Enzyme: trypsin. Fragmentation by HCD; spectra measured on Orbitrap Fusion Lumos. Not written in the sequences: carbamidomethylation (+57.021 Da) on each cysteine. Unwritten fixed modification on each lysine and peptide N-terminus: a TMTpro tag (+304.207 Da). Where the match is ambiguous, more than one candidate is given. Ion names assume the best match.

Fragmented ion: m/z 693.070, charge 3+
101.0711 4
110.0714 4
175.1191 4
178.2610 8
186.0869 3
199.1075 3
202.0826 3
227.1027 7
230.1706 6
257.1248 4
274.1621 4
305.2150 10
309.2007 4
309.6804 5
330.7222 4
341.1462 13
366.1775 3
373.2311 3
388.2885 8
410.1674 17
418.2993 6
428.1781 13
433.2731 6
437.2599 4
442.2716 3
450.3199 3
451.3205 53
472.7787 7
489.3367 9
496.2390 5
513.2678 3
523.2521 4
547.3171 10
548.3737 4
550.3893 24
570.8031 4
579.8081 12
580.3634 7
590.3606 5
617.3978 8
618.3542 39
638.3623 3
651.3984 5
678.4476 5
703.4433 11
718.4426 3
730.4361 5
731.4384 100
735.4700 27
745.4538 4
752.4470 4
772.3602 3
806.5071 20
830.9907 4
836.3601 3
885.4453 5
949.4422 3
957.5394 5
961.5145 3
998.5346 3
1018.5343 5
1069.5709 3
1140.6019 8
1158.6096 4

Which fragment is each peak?
y1 +K at 451.3205 | y2 +V at 550.3893 | y3 +Q at 678.4476 | y4 +G at 735.4700 | y5 +A at 806.5071 | b1 +Q at 433.2731 | b2 +N at 547.3171 | b3 +A at 618.3542 | b4 +L at 731.4384 | b6 +PE at 957.5394 | b8 +NS at 1158.6096 | y4-NH3 at 718.4426 | b8-H2O at 1140.6019 | a3 at 590.3606 | a4 at 703.4433 | int NA at 186.0869 | int PE-CO at 199.1075 | int NS at 202.0826 | int PE at 227.1027 | int AGQ at 257.1248 | int PEN at 341.1462 | int PENS at 428.1781 | imm(Q) at 101.0711 | cleaved tag at 305.2150

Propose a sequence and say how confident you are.
1. QNALPENSLAGQVK, probability 0.99

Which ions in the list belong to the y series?
y1, y2, y3, y4 and y5.

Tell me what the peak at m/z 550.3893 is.
Identity of m/z 550.3893: y2 - the last 2 residues (VK), charge 1+.